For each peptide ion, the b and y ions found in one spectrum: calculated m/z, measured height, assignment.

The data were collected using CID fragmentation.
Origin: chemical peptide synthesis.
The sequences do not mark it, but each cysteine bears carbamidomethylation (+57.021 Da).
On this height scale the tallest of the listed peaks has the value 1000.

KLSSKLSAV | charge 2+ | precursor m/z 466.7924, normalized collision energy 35
189.123 : 47 [y(2)]
242.186 : 117 [b(2)]
259.171 : 1 [y(5)++]
272.676 : 1 [b(5)++]
276.155 : 28 [y(3)]
329.218 : 59 [b(3)]
346.203 : 2 [y(7)++]
372.734 : 28 [b(7)++]
389.239 : 26 [y(4)]
402.745 : 8 [y(8)++]
408.253 : 269 [b(8)++]
416.250 : 71 [b(4)]
517.334 : 32 [y(5)]
544.345 : 66 [b(5)]
604.366 : 79 [y(6)]
657.429 : 100 [b(6)]
691.398 : 1000 [y(7)]
744.461 : 63 [b(7)]
804.483 : 773 [y(8)]
815.499 : 53 [b(8)]

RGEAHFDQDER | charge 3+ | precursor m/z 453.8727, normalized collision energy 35
152.584 : 1 [y(2)++]
172.090 : 1 [b(3)++]
175.119 : 43 [y(1)]
210.098 : 1 [y(3)++]
214.130 : 3 [b(2)]
274.127 : 1 [y(4)++]
276.138 : 113 [b(5)++]
304.162 : 456 [y(2)]
331.641 : 1 [y(5)++]
343.172 : 72 [b(3)]
349.672 : 40 [b(6)++]
405.175 : 37 [y(6)++]
407.186 : 150 [b(7)++]
414.210 : 55 [b(4)]
419.188 : 12 [y(3)]
471.215 : 43 [b(8)++]
473.704 : 7 [y(7)++]
509.223 : 94 [y(8)++]
528.728 : 1000 [b(9)++]
547.247 : 56 [y(4)]
551.268 : 128 [b(5)]
573.744 : 1 [y(9)++]
593.250 : 52 [b(10)++]
602.255 : 10 [y(10)++]
662.274 : 91 [y(5)]
698.337 : 12 [b(6)]
809.342 : 75 [y(6)]
813.364 : 9 [b(7)]
941.422 : 1 [b(8)]
946.401 : 1 [y(7)]

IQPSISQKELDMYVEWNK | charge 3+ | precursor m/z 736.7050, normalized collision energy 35
224.121 : 1 [y(3)++]
242.150 : 35 [b(2)]
261.156 : 6 [y(2)]
338.177 : 3 [y(5)++]
339.203 : 2 [b(3)]
426.235 : 2 [b(4)]
447.235 : 11 [y(3)]
485.229 : 5 [y(7)++]
506.277 : 6 [b(9)++]
539.319 : 5 [b(5)]
542.742 : 8 [y(8)++]
576.278 : 18 [y(4)]
599.284 : 8 [y(9)++]
620.333 : 20 [b(11)++]
626.351 : 9 [b(6)]
663.805 : 21 [y(10)++]
675.346 : 31 [y(5)]
685.853 : 22 [b(12)++]
727.853 : 144 [y(11)++]
754.409 : 12 [b(7)]
767.385 : 18 [b(13)++]
816.919 : 11 [b(14)++]
835.398 : 25 [y(13)++]
838.409 : 19 [y(6)]
881.440 : 31 [b(15)++]
882.504 : 10 [b(8)]
891.940 : 12 [y(14)++]
935.456 : 13 [y(15)++]
969.450 : 22 [y(7)]
974.480 : 25 [b(16)++]
983.983 : 1000 [y(16)++]
1011.547 : 6 [b(9)]
1031.501 : 15 [b(17)++]
1048.012 : 5 [y(17)++]
1084.477 : 17 [y(8)]
1124.631 : 2 [b(10)]
1197.561 : 10 [y(9)]
1239.658 : 1 [b(11)]
1326.604 : 8 [y(10)]
1370.698 : 1 [b(12)]
1632.830 : 1 [b(14)]

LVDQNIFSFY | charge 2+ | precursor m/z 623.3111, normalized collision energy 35
182.081 : 47 [y(1)]
213.160 : 5 [b(2)]
328.187 : 15 [b(3)]
329.150 : 127 [y(2)]
416.182 : 139 [y(3)]
456.245 : 21 [b(4)]
563.250 : 1000 [y(4)]
570.288 : 52 [b(5)]
676.334 : 38 [y(5)]
683.372 : 943 [b(6)]
790.377 : 29 [y(6)]
830.441 : 189 [b(7)]
917.473 : 72 [b(8)]
918.436 : 39 [y(7)]
1033.463 : 8 [y(8)]
1064.541 : 199 [b(9)]

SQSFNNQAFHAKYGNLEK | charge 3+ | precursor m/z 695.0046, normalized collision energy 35
195.123 : 1 [y(3)++]
216.098 : 150 [b(2)]
276.155 : 5 [y(2)]
303.130 : 53 [b(3)]
362.187 : 2 [y(6)++]
389.239 : 8 [y(3)]
426.235 : 11 [y(7)++]
450.198 : 8 [b(4)]
461.753 : 28 [y(8)++]
503.282 : 10 [y(4)]
530.283 : 58 [y(9)++]
560.304 : 30 [y(5)]
564.241 : 17 [b(5)]
581.257 : 11 [b(10)++]
603.817 : 55 [y(10)++]
616.776 : 6 [b(11)++]
639.336 : 130 [y(11)++]
678.284 : 93 [b(6)]
680.823 : 33 [b(12)++]
723.367 : 70 [y(6)]
760.386 : 211 [y(13)++]
762.355 : 16 [b(13)++]
790.866 : 16 [b(14)++]
806.343 : 8 [b(7)]
817.408 : 510 [y(14)++]
847.887 : 10 [b(15)++]
851.462 : 28 [y(7)]
877.380 : 10 [b(8)]
890.942 : 1000 [y(15)++]
904.429 : 9 [b(16)++]
922.499 : 35 [y(8)]
968.950 : 60 [b(17)++]
998.487 : 1 [y(17)++]
1024.448 : 8 [b(9)]
1059.558 : 16 [y(9)]
1161.507 : 5 [b(10)]
1206.627 : 8 [y(10)]
1232.544 : 6 [b(11)]
1277.664 : 4 [y(11)]
1405.722 : 1 [y(12)]

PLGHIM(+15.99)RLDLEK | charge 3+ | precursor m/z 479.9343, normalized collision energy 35
138.581 : 1 [y(2)++]
147.113 : 31 [y(1)]
195.123 : 7 [y(3)++]
203.116 : 2 [b(4)++]
211.144 : 55 [b(2)]
259.658 : 5 [b(5)++]
268.166 : 14 [b(3)]
276.155 : 18 [y(2)]
309.179 : 5 [y(5)++]
333.176 : 4 [b(6)++]
387.229 : 24 [y(6)++]
389.239 : 111 [y(3)]
405.224 : 41 [b(4)]
411.226 : 16 [b(7)++]
460.747 : 217 [y(7)++]
467.768 : 77 [b(8)++]
504.266 : 26 [y(4)]
517.289 : 48 [y(8)++]
518.309 : 22 [b(5)]
525.282 : 176 [b(9)++]
585.819 : 56 [y(9)++]
614.329 : 1000 [y(10)++]
617.350 : 22 [y(5)]
646.345 : 306 [b(11)++]
665.344 : 6 [b(6)]
670.871 : 370 [y(11)++]
773.452 : 9 [y(6)]
821.445 : 2 [b(7)]
920.487 : 4 [y(7)]
934.529 : 2 [b(8)]
1033.571 : 3 [y(8)]
1049.556 : 1 [b(9)]
1162.640 : 1 [b(10)]